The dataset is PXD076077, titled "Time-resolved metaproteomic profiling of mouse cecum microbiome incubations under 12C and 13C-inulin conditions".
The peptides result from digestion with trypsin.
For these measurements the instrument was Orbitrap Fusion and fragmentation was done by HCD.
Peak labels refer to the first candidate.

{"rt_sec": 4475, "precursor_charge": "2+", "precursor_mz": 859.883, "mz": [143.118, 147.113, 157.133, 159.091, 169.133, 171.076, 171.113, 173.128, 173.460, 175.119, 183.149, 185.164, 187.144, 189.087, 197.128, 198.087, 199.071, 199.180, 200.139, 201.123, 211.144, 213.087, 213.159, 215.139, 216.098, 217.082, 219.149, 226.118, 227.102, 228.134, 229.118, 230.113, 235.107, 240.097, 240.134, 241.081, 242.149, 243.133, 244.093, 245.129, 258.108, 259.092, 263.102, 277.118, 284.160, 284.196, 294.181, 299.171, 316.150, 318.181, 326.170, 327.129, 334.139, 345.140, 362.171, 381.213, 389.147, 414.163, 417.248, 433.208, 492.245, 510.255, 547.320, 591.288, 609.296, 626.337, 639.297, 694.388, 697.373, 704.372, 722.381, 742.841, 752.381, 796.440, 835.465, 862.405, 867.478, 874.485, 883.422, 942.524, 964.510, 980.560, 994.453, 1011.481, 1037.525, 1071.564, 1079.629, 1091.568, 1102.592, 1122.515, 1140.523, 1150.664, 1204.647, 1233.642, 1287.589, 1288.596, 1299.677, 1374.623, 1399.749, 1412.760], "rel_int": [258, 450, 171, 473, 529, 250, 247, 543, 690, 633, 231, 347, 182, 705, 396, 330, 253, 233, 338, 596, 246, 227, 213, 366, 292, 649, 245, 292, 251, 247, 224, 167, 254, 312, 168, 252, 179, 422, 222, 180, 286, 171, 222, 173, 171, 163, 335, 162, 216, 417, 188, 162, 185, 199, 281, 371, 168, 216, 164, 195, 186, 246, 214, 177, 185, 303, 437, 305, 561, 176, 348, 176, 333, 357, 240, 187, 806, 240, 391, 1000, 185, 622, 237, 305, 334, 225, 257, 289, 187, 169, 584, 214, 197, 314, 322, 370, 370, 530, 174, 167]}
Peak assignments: {"y1": 147.113, "y2": 294.181, "y3": 381.213, "y4": 510.255, "y5": 639.297, "y6": 752.381, "y7": 883.422, "y8": 1011.481, "y9": 1140.523, "y10": 1287.589, "y11": 1374.623, "b2": 217.082, "b3": 345.140, "y4-H2O": 492.245, "y7-H2O 2+": 433.208, "y8-NH3": 994.453, "y9-H2O": 1122.515, "y12-H2O 2+": 742.841, "b2-H2O": 199.071, "b3-H2O": 327.129, "b4-H2O": 414.163, "a2": 189.087, "EQM internal": 389.147, "y10 isotope": 1288.596}
Sequence: SEQSFEQMLEESFK - 0.99
Mods: none
Theoretical neutral mass: 1717.7505 Da
Intensity explained: 26%
Backbone bonds with an ion: 12 of 13